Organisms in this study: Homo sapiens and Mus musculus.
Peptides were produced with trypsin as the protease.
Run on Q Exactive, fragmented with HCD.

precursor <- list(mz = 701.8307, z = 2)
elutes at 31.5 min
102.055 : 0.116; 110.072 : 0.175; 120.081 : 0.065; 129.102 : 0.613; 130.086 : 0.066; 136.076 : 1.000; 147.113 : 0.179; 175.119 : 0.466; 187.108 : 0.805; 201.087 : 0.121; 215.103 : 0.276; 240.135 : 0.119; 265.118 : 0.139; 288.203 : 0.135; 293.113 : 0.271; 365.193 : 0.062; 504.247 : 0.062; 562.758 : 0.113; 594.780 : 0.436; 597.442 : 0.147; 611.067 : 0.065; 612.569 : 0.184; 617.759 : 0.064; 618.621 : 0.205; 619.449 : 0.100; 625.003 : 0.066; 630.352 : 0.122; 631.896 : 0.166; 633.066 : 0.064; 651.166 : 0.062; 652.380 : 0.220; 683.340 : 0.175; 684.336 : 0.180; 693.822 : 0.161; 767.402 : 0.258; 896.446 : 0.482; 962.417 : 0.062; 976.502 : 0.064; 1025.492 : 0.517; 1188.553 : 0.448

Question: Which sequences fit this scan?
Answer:
1) DVYEEDSYVKR | very strong

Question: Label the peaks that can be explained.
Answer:
| m/z | ion |
|---|---|
| 102.055 | imm. E |
| 136.076 | imm. Y |
| 175.119 | y1 |
| 187.108 | a2 |
| 215.103 | b2 |
| 265.118 | internal YE-CO |
| 293.113 | internal YE |
| 504.247 | y8-H2O²⁺ |
| 594.780 | y9²⁺ |
| 652.380 | y5 |
| 767.402 | y6 |
| 896.446 | y7 |
| 1025.492 | y8 |
| 1188.553 | y9 |

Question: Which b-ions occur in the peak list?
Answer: b2.

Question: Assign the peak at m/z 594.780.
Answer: The peak at m/z 594.780 is assigned to y9²⁺, which represents the last 9 residues (YEEDSYVKR), charge 2+.

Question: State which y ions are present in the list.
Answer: y1, y5, y6, y7, y8 and y9.